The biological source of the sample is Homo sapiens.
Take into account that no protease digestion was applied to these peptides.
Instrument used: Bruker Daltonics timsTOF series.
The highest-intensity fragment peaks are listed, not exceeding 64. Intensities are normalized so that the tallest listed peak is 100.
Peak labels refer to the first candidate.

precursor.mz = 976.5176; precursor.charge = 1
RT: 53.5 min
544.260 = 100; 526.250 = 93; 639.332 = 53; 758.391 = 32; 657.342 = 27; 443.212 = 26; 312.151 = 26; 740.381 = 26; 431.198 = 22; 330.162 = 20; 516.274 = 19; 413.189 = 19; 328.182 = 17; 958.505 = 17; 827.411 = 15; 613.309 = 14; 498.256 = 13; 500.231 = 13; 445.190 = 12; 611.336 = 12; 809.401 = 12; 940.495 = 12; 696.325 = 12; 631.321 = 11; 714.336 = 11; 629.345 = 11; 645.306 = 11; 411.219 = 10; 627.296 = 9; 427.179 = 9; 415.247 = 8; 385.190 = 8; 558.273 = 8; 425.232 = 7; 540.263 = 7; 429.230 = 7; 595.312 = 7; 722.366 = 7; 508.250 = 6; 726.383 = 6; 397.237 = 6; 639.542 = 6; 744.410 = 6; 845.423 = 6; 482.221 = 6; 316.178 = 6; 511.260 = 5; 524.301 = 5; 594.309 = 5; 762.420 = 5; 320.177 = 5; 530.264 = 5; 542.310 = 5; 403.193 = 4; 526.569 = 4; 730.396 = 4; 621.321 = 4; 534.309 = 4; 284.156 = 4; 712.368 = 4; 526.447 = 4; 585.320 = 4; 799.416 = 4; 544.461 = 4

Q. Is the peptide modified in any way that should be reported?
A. No, nothing to report.

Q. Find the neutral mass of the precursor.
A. 975.510 Da, where the mass equals 1 times (m/z − 1.00728).

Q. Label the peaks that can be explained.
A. y3 +TSL at 320.18 | y5 +TL at 534.31 | y7 +ID at 762.42 | b3 +DVI at 328.18 | b4 +D at 443.21 | b5 +T at 544.26 | b6 +L at 657.34 | b7 +T at 758.39 | b8 +S at 845.42 | y4-H2O at 415.25 | y6-H2O at 631.32 | y7-H2O at 744.41 | b5-H2O at 526.25 | b6-H2O at 639.33 | b7-H2O at 740.38 | b8-H2O at 827.41 | a6 at 629.35 | a7 at 730.40 | precursor-H2O at 958.51 | internal IDT-H2O at 312.15 | internal IDT at 330.16 | internal VIDT at 429.23

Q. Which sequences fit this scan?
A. DVIDTLTSL (0.99)

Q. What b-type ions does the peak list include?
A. b3, b4, b5, b6, b7 and b8.